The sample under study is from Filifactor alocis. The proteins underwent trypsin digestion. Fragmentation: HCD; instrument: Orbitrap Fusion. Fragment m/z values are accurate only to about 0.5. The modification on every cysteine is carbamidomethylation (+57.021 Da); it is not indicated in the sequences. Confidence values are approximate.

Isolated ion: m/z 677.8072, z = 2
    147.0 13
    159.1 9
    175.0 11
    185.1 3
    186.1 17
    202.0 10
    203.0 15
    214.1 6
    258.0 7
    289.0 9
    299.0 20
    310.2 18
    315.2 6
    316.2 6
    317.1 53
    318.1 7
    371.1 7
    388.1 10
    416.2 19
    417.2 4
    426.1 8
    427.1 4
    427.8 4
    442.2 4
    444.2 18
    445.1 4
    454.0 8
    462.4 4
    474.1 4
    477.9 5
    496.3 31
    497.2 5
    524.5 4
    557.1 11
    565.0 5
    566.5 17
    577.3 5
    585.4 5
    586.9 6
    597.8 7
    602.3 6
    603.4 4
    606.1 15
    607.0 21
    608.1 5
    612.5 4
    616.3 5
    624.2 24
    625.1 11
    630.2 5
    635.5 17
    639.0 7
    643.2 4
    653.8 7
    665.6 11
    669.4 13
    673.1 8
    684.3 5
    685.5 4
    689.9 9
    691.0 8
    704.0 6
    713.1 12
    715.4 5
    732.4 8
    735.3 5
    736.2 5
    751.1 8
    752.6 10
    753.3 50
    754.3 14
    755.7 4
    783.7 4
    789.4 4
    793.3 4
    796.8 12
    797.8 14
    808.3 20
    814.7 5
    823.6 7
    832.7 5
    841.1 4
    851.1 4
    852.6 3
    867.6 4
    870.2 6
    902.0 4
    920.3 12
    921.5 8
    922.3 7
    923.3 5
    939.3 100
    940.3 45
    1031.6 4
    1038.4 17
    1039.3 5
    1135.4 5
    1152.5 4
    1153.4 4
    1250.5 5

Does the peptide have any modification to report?
No, there is none to report.

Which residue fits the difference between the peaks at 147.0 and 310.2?
Here the gap is 163.2, a match for tyrosine (Y) with its residue mass of 163.1.

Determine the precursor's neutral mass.
1353.600 Da, found by subtracting 1.00728 from the m/z and multiplying the difference by 2.

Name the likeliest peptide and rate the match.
{"DSNVWEQWYK": "99%"}

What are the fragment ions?
939.3 y6
317.1 b3
753.3 y5
940.3 y6 M+1
496.3 y3
624.2 y4
299.0 b3-H2O
416.2 b4
310.2 y2
1038.4 y7
203.0 b2
754.3 y5 M+1
147.0 y1
175.0 a2
625.1 y4 M+1
388.1 a4
289.0 a3
159.1 imm(W)
602.3 b5
1039.3 y7 M+1
497.2 y3 M+1
735.3 y5-H2O
1152.5 y8
417.2 b4 M+1
185.1 b2-H2O

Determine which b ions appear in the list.
b2, b3, b4 and b5.

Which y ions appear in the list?
y1, y2, y3, y4, y5, y6, y7 and y8.